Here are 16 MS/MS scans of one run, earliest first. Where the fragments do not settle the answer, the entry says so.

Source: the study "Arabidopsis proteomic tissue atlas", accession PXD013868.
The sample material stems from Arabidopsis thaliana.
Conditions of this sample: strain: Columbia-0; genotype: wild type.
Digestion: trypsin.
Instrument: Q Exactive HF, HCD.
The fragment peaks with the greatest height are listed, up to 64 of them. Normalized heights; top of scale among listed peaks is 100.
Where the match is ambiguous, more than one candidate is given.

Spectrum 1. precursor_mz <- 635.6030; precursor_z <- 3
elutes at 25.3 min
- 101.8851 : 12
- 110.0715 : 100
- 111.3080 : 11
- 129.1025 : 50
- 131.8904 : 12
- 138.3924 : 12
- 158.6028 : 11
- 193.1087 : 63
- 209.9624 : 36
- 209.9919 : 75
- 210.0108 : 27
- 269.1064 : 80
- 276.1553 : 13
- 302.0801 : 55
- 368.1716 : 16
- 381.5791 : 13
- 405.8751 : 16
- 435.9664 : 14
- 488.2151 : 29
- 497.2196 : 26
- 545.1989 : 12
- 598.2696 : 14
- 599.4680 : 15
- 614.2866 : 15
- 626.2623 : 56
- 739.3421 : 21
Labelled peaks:
mz,ion
276.16,y2
614.29,y5
269.11,b2
368.17,b3
497.22,b4
626.26,b5
739.34,b6
129.10,y1-H2O
110.07,imm. H
Best candidate: HMVEEINSSDM(+15.99)HSNEK via the M+2 peak
Assignment confidence: 0.85
Competing matches: HMVEEIN(+0.98)SSDM(+15.99)HSNEK via the M+1 peak 0.05

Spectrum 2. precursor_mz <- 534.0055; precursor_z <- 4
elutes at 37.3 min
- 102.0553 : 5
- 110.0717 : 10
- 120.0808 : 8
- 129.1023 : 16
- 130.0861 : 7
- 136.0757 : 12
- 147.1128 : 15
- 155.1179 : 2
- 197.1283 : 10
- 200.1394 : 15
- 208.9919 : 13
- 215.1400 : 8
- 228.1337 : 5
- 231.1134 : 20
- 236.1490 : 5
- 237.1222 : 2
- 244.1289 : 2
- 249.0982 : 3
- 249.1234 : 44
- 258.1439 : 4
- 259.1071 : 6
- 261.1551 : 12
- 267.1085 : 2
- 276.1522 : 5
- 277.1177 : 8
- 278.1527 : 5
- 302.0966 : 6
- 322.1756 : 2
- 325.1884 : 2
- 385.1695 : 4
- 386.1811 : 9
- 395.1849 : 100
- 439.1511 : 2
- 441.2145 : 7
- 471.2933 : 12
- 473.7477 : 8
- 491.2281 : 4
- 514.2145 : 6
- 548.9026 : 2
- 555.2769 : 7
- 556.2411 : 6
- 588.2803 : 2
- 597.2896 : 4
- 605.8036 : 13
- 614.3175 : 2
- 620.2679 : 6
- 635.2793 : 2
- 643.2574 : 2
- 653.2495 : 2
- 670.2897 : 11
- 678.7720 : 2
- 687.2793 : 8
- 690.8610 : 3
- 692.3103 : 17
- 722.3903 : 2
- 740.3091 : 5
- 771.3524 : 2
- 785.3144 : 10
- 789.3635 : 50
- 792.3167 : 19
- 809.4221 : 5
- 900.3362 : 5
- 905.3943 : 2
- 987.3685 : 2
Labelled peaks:
mz,ion
147.11,y1
261.16,y2
471.29,y4
236.15,y4++
722.39,y6
809.42,y7
473.75,y8++
555.28,y9++
605.80,y10++
690.86,y12++
441.21,y15++++
129.10,y1-H2O
130.09,y1-NH3
244.13,y2-NH3
597.29,y10-NH3++
491.23,b4-H2O
620.27,b5-H2O
792.32,b7-H2O
905.39,b8-H2O
102.06,a1
215.14,a2
302.10,internal EN(+0.98)G
325.19,internal NPI
110.07,imm. H
136.08,imm. Y
Best candidate: EIEHEN(+0.98)GITYHSHNPINK
Assignment confidence: 0.90

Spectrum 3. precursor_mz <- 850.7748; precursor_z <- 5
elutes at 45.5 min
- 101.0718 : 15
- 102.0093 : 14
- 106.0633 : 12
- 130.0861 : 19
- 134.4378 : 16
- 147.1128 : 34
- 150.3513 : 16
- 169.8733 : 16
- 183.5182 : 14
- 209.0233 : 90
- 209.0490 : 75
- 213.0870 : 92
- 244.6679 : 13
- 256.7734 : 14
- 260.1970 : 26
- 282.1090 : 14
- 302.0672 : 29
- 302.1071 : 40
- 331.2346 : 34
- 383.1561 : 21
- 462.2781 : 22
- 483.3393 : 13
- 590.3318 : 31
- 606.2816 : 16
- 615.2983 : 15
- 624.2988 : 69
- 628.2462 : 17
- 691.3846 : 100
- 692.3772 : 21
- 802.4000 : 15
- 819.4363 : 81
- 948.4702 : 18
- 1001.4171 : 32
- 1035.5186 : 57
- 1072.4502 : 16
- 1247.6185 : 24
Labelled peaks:
mz,ion
147.11,y1
260.20,y2
331.23,y3
462.28,y4
590.33,y5
691.38,y6
819.44,y7
948.47,y8
1035.52,y9
1247.62,y11
624.30,y11++
628.25,b12++
130.09,y1-NH3
802.40,y7-NH3
615.30,y11-H2O++
213.09,internal PD
101.07,imm. Q
Best candidate: SDTNPHDSGETNLKDQTDSNEAEKDTGNPDSEQTQMALK via the M+2 peak
Assignment confidence: 0.75

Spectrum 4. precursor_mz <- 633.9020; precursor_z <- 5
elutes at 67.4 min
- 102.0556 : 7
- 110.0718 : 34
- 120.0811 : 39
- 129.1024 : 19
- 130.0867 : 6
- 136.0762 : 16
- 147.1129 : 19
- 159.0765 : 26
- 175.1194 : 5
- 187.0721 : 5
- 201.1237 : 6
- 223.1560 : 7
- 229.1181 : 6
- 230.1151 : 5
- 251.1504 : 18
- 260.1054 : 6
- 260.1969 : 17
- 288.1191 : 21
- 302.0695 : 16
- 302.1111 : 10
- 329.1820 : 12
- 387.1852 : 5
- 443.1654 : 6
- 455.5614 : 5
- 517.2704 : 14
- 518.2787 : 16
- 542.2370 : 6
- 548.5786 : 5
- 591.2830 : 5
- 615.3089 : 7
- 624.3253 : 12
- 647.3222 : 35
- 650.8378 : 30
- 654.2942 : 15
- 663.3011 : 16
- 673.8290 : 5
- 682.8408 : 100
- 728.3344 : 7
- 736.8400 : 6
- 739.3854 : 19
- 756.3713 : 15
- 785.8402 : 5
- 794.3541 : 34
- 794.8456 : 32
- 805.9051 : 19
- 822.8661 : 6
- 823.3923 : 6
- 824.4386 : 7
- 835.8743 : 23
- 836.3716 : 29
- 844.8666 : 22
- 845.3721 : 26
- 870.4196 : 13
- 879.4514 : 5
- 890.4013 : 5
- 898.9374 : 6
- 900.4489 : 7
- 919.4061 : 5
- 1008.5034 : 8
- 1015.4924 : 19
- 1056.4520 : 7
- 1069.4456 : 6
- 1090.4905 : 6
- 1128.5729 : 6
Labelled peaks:
mz,ion
147.11,y1
260.20,y2
518.28,y4
647.32,y10++
682.84,y11++
455.56,y11+++
739.39,y12++
443.17,b3
542.24,b4
919.41,b7
1056.45,b8
663.30,b11++
736.84,b12++
794.35,b13++
844.87,b14++
129.10,y1-H2O
130.09,y1-NH3
1128.57,y9-H2O
650.84,y11-CH4SO++
673.83,y11-H2O++
654.29,b11-H2O++
835.87,b14-H2O++
201.12,internal VT
387.19,internal KEE
102.06,imm. E
110.07,imm. H
120.08,imm. F
836.37,b14-H2O++ 13C
845.37,b14++ 13C
Best candidate: W(+31.99)SHVTFEHPATFDTLAM(+15.99)EENKKEEIK
Assignment confidence: 0.85

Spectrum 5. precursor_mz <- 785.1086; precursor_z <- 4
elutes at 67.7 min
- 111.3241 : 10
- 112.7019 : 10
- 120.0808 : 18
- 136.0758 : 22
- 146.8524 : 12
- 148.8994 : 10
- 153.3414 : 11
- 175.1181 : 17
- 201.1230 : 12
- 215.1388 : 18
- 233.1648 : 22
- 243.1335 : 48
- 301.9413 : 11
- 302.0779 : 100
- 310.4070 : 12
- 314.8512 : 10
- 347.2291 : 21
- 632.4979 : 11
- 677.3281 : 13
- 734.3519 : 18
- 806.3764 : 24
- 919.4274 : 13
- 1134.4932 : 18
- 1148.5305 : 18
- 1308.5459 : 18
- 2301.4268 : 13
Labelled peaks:
mz,ion
175.12,y1
677.33,y5
806.38,y6
1148.53,y9
1134.49,y19++
734.35,b14++
136.08,imm. Y
Best candidate: SRQDRPAGSVANNNNQDYNDIEEEMIR via the M+2 peak
Assignment confidence: 0.50
Competing matches: SRQDRPAGSVANNNN(+0.98)QDYNDIEEEMIR via the M+1 peak 0.05

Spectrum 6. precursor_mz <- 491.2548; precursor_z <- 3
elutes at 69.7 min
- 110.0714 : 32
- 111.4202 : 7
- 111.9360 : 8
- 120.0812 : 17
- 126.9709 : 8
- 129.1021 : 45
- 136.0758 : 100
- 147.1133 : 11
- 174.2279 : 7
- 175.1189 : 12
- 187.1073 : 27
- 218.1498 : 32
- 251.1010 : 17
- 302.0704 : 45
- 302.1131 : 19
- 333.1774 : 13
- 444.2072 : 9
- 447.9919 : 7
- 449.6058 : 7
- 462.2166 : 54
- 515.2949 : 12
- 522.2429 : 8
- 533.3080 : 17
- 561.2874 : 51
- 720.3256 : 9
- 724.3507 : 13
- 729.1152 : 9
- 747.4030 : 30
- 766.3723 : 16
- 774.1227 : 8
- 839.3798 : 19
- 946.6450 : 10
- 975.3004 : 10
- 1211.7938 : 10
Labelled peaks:
mz,ion
147.11,y1
218.15,y2
333.18,y3
462.22,y4
561.29,y5
724.35,y6
839.38,y7
533.31,b5
747.40,b7
129.10,y1-H2O
444.21,y4-H2O
515.29,b5-H2O
187.11,internal SV
120.08,imm. F
136.08,imm. Y
Best candidate: KFGLSVDYVEDAK via the M+1 peak
Assignment confidence: 0.99

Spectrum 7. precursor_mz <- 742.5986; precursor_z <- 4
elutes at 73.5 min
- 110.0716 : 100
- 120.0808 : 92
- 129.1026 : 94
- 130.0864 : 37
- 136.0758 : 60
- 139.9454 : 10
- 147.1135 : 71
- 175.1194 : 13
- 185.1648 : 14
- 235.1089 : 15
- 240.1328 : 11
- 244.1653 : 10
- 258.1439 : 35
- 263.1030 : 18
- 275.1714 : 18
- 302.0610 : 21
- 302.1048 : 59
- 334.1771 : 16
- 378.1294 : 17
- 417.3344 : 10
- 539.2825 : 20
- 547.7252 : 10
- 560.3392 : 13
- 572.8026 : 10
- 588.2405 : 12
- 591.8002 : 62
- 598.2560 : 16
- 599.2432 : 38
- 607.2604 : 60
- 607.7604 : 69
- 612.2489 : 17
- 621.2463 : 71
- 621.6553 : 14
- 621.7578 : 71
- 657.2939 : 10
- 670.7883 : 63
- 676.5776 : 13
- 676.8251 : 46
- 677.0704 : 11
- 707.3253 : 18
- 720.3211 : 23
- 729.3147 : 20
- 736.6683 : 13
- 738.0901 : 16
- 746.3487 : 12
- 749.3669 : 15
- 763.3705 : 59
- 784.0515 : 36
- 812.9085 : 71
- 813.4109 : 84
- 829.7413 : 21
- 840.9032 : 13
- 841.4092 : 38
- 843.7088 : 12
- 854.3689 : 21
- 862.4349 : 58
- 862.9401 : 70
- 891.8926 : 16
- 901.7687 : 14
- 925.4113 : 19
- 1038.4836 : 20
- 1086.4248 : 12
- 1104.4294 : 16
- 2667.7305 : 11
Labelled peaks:
mz,ion
147.11,y1
275.17,y2
539.28,y4
591.80,y10++
763.37,y13++
812.91,y14++
862.43,y15++
263.10,b2
378.13,b3
729.31,b6
670.79,b11++
720.32,b12++
891.89,b15++
129.10,y1-H2O
130.09,y1-NH3
258.14,y2-NH3
1086.42,b9-H2O
612.25,b10-H2O++
235.11,a2
110.07,imm. H
120.08,imm. F
136.08,imm. Y
813.41,y14++ 13C
862.94,y15++ 13C
Best candidate: FDDTHLC(+57.02)NTHVVIDDAGMIRDTYQK via the M+3 peak
Assignment confidence: 0.90

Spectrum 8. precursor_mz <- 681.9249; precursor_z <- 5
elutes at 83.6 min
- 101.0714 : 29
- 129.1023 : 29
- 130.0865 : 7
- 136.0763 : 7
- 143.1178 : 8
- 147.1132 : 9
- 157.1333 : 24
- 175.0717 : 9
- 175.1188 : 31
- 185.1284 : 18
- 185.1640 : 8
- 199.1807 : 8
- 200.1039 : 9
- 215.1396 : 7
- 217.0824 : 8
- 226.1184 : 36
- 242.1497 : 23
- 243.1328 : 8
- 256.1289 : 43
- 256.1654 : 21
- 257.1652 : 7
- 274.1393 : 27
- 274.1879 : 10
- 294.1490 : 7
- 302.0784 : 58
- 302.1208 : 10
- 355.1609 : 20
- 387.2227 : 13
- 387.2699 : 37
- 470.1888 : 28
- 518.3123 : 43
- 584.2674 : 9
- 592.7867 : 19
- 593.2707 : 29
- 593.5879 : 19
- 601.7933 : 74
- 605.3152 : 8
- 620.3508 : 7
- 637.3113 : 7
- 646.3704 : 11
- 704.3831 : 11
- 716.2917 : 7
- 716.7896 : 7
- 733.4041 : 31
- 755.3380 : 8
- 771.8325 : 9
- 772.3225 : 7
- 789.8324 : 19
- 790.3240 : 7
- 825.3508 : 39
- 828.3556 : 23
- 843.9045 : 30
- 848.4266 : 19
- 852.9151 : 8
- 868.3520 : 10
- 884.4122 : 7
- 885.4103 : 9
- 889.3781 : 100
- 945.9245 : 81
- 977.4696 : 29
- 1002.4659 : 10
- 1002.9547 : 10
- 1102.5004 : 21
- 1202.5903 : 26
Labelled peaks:
mz,ion
175.12,y1
274.19,y2
387.27,y3
518.31,y4
646.37,y5
733.40,y6
848.43,y7
977.47,y8
1202.59,y10
601.79,y10++
637.31,y11++
302.12,b5++
868.35,b7
716.29,b12++
789.83,b13++
825.35,b14++
889.38,b15++
945.92,b16++
1002.47,b17++
257.17,y2-NH3
592.79,y10-H2O++
200.10,internal AQ
226.12,internal QP
242.15,internal QL
355.16,internal QPE
470.19,internal PQED
101.07,imm. Q
136.08,imm. Y
716.79,b12++ 13C
Best candidate: NMGYHHQPEHEAFAQLLQAPQEDSQMLVR via the M+1 peak
Assignment confidence: 0.90
Competing matches: NMGYHHQPEHEAFAQLLQ(+0.98)APQEDSQMLVR 0.10

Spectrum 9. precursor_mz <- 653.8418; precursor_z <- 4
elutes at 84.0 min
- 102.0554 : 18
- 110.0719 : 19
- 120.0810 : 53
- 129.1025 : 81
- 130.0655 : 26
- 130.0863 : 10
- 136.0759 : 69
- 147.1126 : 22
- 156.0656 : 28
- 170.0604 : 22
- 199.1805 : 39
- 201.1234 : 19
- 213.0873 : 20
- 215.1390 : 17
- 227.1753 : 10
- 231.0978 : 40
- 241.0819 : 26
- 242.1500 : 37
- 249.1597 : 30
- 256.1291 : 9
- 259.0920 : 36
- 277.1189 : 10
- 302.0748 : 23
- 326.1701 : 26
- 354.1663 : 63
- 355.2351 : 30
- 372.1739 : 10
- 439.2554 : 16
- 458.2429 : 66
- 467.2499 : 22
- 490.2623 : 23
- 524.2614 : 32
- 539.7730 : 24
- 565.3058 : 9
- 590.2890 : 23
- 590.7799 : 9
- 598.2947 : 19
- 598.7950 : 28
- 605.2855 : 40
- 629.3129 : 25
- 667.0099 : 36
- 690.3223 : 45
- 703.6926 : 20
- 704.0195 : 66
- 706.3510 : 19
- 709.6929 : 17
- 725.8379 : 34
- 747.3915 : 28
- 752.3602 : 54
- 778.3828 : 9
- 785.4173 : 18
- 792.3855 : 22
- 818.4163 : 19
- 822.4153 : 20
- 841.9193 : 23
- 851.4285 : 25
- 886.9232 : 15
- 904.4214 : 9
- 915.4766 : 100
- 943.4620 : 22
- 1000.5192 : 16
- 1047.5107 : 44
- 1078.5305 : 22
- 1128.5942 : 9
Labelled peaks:
mz,ion
147.11,y1
818.42,y7
915.48,y8
458.24,y8++
1078.53,y9
539.77,y9++
822.42,y14++
886.92,y15++
943.46,y16++
629.31,y16+++
667.01,y17+++
709.69,y18+++
747.39,y19+++
259.09,b2
372.17,b3
129.10,y1-H2O
130.09,y1-NH3
241.08,b2-H2O
354.17,b3-H2O
467.25,b4-H2O
102.06,a1
231.10,a2
326.17,internal PLD
355.24,internal LLQ
110.07,imm. H
136.08,imm. Y
Best candidate: EELLQLLEHDNAKYPLDDKAEK via the M+1 peak
Assignment confidence: 0.90

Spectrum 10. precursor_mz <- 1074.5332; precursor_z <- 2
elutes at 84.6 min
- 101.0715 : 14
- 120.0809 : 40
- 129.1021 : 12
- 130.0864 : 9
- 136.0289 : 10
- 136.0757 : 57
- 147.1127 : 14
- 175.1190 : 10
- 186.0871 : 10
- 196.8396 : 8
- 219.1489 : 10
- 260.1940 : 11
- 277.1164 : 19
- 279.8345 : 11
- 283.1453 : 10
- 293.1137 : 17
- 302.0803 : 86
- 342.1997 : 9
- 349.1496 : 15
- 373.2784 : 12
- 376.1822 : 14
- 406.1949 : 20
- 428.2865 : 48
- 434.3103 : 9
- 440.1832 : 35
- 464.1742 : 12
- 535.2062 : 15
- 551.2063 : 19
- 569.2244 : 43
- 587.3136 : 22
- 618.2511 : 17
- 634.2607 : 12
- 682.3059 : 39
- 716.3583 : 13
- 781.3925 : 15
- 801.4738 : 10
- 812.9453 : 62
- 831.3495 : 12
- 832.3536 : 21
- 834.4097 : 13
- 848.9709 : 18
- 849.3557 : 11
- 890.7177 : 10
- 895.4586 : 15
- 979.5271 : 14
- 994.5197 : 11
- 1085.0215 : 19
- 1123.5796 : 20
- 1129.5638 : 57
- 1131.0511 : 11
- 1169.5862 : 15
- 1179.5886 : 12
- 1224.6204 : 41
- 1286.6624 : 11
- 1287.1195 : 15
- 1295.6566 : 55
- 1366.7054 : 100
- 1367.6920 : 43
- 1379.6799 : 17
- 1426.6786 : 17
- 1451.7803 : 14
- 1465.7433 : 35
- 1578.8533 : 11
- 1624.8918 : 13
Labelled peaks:
mz,ion
147.11,y1
428.29,y4
895.46,y8
994.52,y9
1123.58,y10
1224.62,y11
1295.66,y12
1366.71,y13
1465.74,y14
1578.85,y15
277.12,b2
440.18,b3
569.22,b4
682.31,b5
129.10,y1-H2O
130.09,y1-NH3
551.21,b4-H2O
834.41,b7-H2O
293.11,internal YE
342.20,internal ELV
406.19,internal YEL
120.08,imm. F
136.08,imm. Y
Best candidate: EFYELVAATEVNSEHPLAK via the M+1 peak
Assignment confidence: 0.99

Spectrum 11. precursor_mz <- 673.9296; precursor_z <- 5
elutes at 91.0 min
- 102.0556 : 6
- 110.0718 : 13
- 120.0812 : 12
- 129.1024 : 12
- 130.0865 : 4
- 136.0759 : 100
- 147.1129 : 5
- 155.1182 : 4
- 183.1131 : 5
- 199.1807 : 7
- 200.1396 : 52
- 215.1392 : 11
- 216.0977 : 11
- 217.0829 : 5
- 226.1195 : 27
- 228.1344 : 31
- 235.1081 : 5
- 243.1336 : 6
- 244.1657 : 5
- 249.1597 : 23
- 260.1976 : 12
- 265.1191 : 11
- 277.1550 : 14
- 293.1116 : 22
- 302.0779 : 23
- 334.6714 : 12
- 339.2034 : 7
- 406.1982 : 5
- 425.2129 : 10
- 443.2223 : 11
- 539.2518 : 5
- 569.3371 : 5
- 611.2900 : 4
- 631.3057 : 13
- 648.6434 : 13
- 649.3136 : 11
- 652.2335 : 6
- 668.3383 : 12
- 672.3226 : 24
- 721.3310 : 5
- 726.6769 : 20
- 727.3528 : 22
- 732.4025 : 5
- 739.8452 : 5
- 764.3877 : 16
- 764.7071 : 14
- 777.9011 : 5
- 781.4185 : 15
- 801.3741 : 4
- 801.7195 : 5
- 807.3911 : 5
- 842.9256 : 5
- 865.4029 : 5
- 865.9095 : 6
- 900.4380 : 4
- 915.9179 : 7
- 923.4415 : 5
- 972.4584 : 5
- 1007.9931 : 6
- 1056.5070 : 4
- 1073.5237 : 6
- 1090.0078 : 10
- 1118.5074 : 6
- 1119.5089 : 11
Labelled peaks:
mz,ion
147.11,y1
260.20,y2
569.34,y5
732.40,y6
739.85,y14++
539.25,y15+++
865.40,y16++
915.92,y17++
972.46,y18++
648.64,y18+++
672.32,y19+++
726.68,y20+++
807.39,y22+++
228.13,b2
443.22,b4
668.34,b6
781.42,b7
1073.52,b9
129.10,y1-H2O
130.09,y1-NH3
649.31,y13-H2O++
425.21,b4-H2O
764.39,b7-NH3
1056.51,b9-NH3
200.14,a2
215.14,internal LT
216.10,internal SQ
226.12,internal QP
235.11,internal YA
243.13,internal EL
249.16,internal LY-CO
265.12,internal YT
277.16,internal LY
293.11,internal YE
339.20,internal PQL
406.20,internal LYE
631.31,internal PQLYE
102.06,imm. E
110.07,imm. H
136.08,imm. Y
865.91,y16++ 13C
Best candidate: NLSQPQLYELYALTNHYGGMGSGHYTAHIK via the M+2 peak
Assignment confidence: 0.99

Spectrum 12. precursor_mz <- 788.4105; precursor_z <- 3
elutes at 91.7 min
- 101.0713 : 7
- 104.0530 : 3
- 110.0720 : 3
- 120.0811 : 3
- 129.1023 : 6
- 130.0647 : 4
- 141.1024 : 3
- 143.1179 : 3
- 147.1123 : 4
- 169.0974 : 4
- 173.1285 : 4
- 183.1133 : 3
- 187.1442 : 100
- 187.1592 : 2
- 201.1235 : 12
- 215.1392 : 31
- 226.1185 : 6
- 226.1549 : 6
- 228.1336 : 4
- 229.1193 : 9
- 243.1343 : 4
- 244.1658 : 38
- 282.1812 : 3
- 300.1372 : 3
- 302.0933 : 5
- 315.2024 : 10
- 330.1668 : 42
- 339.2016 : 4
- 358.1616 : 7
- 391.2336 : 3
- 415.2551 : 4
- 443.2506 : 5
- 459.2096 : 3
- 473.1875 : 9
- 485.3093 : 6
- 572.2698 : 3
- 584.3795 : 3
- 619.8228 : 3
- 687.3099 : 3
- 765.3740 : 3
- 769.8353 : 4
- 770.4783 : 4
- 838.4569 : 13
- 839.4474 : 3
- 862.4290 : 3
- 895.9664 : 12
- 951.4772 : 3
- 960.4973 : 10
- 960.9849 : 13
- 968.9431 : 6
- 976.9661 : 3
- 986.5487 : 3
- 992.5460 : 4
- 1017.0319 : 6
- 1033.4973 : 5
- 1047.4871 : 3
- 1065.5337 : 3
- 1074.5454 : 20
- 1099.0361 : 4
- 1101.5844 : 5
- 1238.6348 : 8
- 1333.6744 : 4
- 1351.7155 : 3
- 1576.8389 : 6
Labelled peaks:
mz,ion
147.11,y1
244.17,y2
315.20,y3
485.31,y5
584.38,y6
770.48,y8
986.55,y10
1101.58,y11
1238.63,y12
619.82,y12++
1351.72,y13
1576.84,y15
838.46,y16++
895.97,y17++
960.50,y18++
1017.03,y19++
1074.55,y20++
215.14,b2
330.17,b3
443.25,b4
687.31,b6
129.10,y1-H2O
226.15,y2-H2O
951.48,y18-H2O++
1065.53,y20-H2O++
187.14,a2
415.26,a4
141.10,internal AP-CO
169.10,internal AP
201.12,internal LD-CO
226.12,internal PQ
229.12,internal LD
243.13,internal LE
282.18,internal LAP
339.20,internal PQL
358.16,internal DLE
473.19,internal DLED
101.07,imm. Q
110.07,imm. H
Best candidate: TLDLEDVPQLHDTDSVVGLAPK via the M+1 peak
Assignment confidence: 0.99

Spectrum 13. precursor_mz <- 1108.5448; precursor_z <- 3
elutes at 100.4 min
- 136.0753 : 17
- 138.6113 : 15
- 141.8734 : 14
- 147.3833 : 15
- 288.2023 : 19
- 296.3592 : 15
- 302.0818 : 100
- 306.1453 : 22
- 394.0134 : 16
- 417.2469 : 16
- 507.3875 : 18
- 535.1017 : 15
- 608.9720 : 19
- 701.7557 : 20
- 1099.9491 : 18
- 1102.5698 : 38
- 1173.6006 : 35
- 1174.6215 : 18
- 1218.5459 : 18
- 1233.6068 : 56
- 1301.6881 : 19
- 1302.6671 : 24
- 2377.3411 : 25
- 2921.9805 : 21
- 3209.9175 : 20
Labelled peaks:
mz,ion
288.20,y2
417.25,y3
1102.57,y10
1173.60,y11
1301.69,y12
306.15,b3
1233.61,b11
136.08,imm. Y
Best candidate: AAYAELQMAQRPYDNDAIQAADTAVVEELR via the M+1 peak
Assignment confidence: 0.55

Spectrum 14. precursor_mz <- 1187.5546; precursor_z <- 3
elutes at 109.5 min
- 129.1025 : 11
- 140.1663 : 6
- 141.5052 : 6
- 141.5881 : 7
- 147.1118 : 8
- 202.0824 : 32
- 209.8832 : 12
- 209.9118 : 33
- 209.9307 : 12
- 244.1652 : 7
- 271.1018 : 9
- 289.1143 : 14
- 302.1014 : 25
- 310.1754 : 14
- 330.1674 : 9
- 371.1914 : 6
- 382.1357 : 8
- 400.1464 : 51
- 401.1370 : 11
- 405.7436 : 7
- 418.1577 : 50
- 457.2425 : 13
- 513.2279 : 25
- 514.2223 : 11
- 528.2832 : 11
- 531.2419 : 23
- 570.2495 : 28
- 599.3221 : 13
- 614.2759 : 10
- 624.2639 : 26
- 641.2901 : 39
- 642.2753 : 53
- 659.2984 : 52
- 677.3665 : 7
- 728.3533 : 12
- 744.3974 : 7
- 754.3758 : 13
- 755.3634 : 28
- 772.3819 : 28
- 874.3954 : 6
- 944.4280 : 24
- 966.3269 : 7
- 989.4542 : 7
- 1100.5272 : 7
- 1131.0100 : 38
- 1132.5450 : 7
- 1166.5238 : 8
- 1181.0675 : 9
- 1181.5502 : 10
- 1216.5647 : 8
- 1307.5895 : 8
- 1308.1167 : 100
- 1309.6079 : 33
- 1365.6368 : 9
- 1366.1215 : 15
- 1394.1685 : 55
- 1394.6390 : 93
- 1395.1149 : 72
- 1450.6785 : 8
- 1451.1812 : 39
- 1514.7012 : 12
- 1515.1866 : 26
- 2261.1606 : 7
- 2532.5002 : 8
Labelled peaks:
mz,ion
147.11,y1
310.18,y2
457.24,y3
528.28,y4
599.32,y5
728.35,y6
1100.53,y9
1131.01,y19++
1308.12,y23++
1365.64,y24++
1450.68,y26++
1514.70,y28++
202.08,b2
289.11,b3
418.16,b4
531.24,b5
659.30,b7
772.38,b8
944.43,b10
129.10,y1-H2O
271.10,b3-H2O
400.15,b4-H2O
401.14,b4-NH3
513.23,b5-H2O
514.22,b5-NH3
570.25,b6-H2O
641.29,b7-H2O
642.28,b7-NH3
754.38,b8-H2O
755.36,b8-NH3
1181.55,b13-H2O
330.17,internal SEL
371.19,internal ELGA
1451.18,y26++ 13C
Best candidate: SNSELGAIGDPSAVGPMHDQMHNLQMLEAAFYK via the M+2 peak
Assignment confidence: 0.98

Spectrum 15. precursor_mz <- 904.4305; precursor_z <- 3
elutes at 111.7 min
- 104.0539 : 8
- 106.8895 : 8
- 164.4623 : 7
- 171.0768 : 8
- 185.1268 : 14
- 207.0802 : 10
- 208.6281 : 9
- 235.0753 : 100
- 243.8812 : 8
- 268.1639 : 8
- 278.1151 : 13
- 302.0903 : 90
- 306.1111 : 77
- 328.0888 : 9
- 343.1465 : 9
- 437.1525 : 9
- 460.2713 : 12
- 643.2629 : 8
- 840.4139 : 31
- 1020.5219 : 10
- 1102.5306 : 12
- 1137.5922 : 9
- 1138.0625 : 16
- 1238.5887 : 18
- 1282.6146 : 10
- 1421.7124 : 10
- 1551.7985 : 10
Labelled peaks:
mz,ion
460.27,y4
1238.59,y11
1102.53,y19++
1138.06,y20++
1282.61,y23++
235.08,b2
306.11,b3
437.15,b4
171.08,b2-CH4SO
207.08,a2
278.12,a3
185.13,internal AL
104.05,imm. M
Best candidate: M(+15.99)SAMAYNYVLEALSEN(+0.98)GKFDEALK
Assignment confidence: 0.80
Competing matches: M(+15.99)SAMAYNYVLEALSENGKFDEALK via the M+1 peak 0.05

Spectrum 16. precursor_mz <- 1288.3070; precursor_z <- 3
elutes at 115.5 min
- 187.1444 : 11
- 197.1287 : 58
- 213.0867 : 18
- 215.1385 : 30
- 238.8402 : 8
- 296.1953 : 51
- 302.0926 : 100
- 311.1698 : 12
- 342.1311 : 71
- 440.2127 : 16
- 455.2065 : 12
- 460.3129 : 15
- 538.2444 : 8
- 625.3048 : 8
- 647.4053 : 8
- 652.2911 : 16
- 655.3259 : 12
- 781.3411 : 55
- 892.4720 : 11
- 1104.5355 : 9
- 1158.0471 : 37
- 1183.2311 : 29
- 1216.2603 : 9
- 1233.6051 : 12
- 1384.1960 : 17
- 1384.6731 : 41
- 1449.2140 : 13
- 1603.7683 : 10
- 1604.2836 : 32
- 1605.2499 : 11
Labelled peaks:
mz,ion
187.14,y3++
460.31,y4
1158.05,y20++
1384.20,y24++
1603.77,y28++
1183.23,y31+++
1216.26,y32+++
215.14,b2
655.33,b6
197.13,b2-H2O
296.20,b3-H2O
311.17,internal PNV
342.13,internal PDE
440.21,internal EPNV
652.29,internal PDEPNV
1604.28,y28++ 13C
Best candidate: LTVPDEPNVEPLIEPGKFGDYQC(+57.02)NNAM(+15.99)GLWSLIK via the M+2 peak
Assignment confidence: 0.45
Competing matches: LTVPDEPN(+0.98)VEPLIEPGKFGDYQC(+57.02)NNAM(+15.99)GLWSLIK via the M+1 peak 0.05; LTVPDEPNVEPLIEPGKFGDYQC(+57.02)NNAMGLW(+15.99)SLIK via the M+2 peak 0.05